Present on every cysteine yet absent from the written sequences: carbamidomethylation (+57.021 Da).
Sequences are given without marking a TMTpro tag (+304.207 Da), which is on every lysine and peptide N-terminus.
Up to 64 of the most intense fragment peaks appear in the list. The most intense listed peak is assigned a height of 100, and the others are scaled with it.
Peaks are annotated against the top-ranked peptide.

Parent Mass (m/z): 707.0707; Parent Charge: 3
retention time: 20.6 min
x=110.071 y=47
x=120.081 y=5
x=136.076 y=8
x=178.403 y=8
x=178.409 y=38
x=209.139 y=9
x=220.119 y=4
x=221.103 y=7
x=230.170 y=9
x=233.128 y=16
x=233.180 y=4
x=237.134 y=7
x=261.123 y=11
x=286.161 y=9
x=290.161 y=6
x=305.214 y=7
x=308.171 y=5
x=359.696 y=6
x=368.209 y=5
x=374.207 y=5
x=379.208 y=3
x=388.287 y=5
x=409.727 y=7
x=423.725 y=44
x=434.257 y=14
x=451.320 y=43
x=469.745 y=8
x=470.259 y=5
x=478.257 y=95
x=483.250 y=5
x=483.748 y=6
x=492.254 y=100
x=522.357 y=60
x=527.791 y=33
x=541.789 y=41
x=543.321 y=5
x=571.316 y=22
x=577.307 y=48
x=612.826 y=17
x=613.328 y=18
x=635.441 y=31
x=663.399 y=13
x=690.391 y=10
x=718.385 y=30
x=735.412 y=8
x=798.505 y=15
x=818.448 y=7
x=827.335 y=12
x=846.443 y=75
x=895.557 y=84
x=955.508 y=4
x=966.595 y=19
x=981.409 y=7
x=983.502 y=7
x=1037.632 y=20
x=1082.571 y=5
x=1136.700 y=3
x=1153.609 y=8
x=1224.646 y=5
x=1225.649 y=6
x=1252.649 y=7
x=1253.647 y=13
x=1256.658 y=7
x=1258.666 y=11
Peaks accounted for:
110.071,Imm-H
120.081,Imm-F
136.076,Imm-Y
209.139,internal-HV-CO
233.128,internal-PY-CO
237.134,internal-HV
261.123,internal-PY
286.161,b2++
305.214,cleaved tag
308.171,internal-HVA
359.696,b3++
374.207,internal-PYI
379.208,internal-HVAA
423.725,b4++
434.257,b1+
451.320,y1+
483.250,b5-H2O++
483.748,b5-H2O++ 13C
492.254,b5++
522.357,y2+
541.789,b6++
543.321,a2+
571.316,b2+
577.307,b7++
612.826,b8++
613.328,b8++ 13C
635.441,y3+
690.391,a3+
718.385,b3+
798.505,y4+
818.448,a4+
846.443,b4+
895.557,y5+
955.508,a5+
966.595,y6+
983.502,b5+
1037.632,y7+
1082.571,b6+
1136.700,y8+
1153.609,b7+
1224.646,b8+
1225.649,b8+ 13C
Likeliest peptide: EHFQHVAAPYIAK (99%)
Formula: C87[13C]14H153N21[15N]4O24
Theoretical neutral mass: 2118.1871 Da
Bonds covered: 12 of 12
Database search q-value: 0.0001
Source protein: Activity-dependent neuroprotector homeobox protein (ADNP, Q9H2P0)
Position in protein: 187-199
Taxon: Homo sapiens

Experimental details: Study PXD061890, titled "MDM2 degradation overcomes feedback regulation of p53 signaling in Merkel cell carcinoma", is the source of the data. Source organism: Homo sapiens. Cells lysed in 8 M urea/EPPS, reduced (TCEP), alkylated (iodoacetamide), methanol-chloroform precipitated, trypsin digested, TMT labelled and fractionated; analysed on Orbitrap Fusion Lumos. The protease used was trypsin. Instrument and fragmentation method: Orbitrap Fusion Lumos, HCD.